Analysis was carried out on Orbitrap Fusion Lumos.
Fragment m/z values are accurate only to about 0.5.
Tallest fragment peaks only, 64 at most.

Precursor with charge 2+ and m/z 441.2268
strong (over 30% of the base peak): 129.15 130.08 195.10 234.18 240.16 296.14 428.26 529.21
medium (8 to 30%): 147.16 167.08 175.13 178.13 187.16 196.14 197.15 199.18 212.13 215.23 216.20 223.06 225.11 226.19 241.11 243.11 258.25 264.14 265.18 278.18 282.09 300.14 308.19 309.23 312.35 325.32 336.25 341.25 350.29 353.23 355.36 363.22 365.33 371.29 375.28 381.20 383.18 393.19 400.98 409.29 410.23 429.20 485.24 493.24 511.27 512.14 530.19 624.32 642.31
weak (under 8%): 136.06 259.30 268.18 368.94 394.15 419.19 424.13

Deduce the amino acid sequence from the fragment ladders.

The precursor's neutral mass is 880.439 Da, given m/z 441.2268 and charge 2+.

In the y series, reading runs from the C-terminus and begins at water plus a proton (19.018):
y1 147.16: +128.14 = K/Q
y2 234.18: +87.02 = S
y3 371.29: +137.11 = H
y4 428.26: +56.97 = G
y5 529.21: +100.95 = T
y6 642.31: +113.10 = L/I
What remains between the final y ion and the whole peptide (MH+)? 239.14 = a gap (residues unknown)

b ladder as read from the N-terminus, with a proton (1.007) as the base:
b 240.16: +239.15 = a gap (residues unknown)
b 353.23: +113.07 = L/I
b 511.27: +158.04 = a gap (could be A + S, or G + T, in either order)
Last b ion to MH+ minus water: 352.17 = a gap (residues unknown)

Reading, N- to C-terminus: [239.15 Da]LTGHS(K/Q) (unresolved stretches are given as masses). Read L as L or I.

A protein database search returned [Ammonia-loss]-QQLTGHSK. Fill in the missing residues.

[Ammonia-loss]-QQ accounts for the 239.15 gap (calc. 239.091).
Its calculated mass is 880.440 Da, and the precursor gives 880.439.

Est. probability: 99%
Identified fragments:
147.16 y1 +K
234.18 y2 +S
371.29 y3 +H
428.26 y4 +G
529.21 y5 +T
642.31 y6 +L
240.16 b2 +[Ammonia-loss]-QQ
353.23 b3 +L
511.27 b5 +TG
129.15 y1-H2O
410.23 y4-H2O
223.06 b2-NH3
336.25 b3-NH3
493.24 b5-H2O
212.13 a2
325.32 a3
429.20 y4 iso1
512.14 b5 iso1
530.19 y5 iso1